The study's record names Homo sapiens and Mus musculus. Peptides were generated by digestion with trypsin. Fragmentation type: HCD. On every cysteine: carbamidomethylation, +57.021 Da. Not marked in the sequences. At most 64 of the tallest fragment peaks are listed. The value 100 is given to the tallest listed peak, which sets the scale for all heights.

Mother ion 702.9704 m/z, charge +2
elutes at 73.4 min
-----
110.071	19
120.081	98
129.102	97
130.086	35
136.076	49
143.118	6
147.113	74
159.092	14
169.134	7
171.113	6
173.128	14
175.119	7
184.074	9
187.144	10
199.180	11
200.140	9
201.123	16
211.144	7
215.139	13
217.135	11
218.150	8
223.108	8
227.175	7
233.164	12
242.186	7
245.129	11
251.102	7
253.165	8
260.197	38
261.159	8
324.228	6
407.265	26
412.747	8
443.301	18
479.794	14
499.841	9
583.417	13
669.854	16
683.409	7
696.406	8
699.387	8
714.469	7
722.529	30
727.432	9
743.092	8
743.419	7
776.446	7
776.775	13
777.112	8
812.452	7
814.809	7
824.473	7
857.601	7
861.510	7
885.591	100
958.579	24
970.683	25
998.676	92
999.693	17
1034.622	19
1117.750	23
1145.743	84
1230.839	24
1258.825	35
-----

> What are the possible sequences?
IRIILLYIFLK, very strong, 99%

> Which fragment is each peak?
120.081 → immonium F
129.102 → y1-H2O
130.086 → y1-NH3
136.076 → immonium Y
147.113 → y1
199.180 → internal II-CO
227.175 → internal II
233.164 → internal IF-CO
242.186 → y2-H2O
253.165 → b2-NH3
260.197 → y2
261.159 → internal IF
407.265 → y3
443.301 → b7 2+
499.841 → b8 2+
683.409 → y5
722.529 → b6
857.601 → a7
885.591 → b7
970.683 → a8
998.676 → b8
1117.750 → a9
1145.743 → b9
1230.839 → a10
1258.825 → b10